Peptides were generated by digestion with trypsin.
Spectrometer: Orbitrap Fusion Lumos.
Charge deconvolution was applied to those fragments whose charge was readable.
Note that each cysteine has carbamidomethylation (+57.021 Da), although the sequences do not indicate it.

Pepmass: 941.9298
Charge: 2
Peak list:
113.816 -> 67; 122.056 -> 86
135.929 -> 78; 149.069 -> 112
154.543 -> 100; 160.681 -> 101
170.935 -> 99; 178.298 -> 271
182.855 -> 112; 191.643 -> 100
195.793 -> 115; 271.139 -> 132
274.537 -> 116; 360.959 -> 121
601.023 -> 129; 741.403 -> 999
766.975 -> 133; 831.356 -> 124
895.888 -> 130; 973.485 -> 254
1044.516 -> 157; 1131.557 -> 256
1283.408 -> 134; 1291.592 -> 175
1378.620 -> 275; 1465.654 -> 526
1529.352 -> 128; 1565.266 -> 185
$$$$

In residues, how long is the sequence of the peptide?
The peptide is 17 residues long.

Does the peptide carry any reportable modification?
The answer is no.

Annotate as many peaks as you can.
741.403 [y6]; 973.485 [y8 +MT]; 1044.516 [y9 +A]; 1131.557 [y10 +S]; 1291.592 [y11 +C]; 1378.620 [y12 +S]; 1465.654 [y13 +S]; 271.139 [b3 +VGN]

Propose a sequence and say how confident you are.
VGNFSSCSAMTPQNLNR - 99%